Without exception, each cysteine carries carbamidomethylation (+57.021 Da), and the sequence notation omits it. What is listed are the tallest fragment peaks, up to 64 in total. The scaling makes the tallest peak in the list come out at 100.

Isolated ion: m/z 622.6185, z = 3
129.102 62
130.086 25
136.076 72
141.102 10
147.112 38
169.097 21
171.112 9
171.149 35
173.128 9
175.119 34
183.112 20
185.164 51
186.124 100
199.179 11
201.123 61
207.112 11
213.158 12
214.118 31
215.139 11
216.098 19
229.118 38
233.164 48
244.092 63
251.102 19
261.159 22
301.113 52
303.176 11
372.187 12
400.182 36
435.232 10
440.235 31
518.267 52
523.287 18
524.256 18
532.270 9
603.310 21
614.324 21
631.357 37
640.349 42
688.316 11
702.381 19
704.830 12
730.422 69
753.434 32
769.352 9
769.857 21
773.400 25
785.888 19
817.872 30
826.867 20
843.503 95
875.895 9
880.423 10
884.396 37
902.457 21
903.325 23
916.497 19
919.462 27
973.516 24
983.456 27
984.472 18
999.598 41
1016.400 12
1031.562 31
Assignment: NVDYGDDNGYLSIHQR, almost certain
Error: -0.2 ppm | Share of listed intensity explained: 23% | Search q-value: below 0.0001 | Protein match: TOG domain-containing protein (A0A7M7H7V1) | Residues: 1263-1278 | Species: Nasonia vitripennis | Stretches of unproven order: N1-V2, Y4-N8, S12-I13
Peak annotations: 136.076 -> Y immonium, 175.119 -> y1+, 186.124 -> a2+, 214.118 -> b2+, 303.176 -> y2+, 440.235 -> y3+, 640.349 -> y5+, 753.434 -> y6+, 769.352 -> y13++, 826.867 -> y14++, 916.497 -> y7+, 973.516 -> y8+

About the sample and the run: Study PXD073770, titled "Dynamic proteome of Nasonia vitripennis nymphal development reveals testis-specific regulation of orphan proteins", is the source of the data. The sample was prepared from Nasonia vitripennis. The digest was prepared with trypsin. Acquired on Q Exactive HF.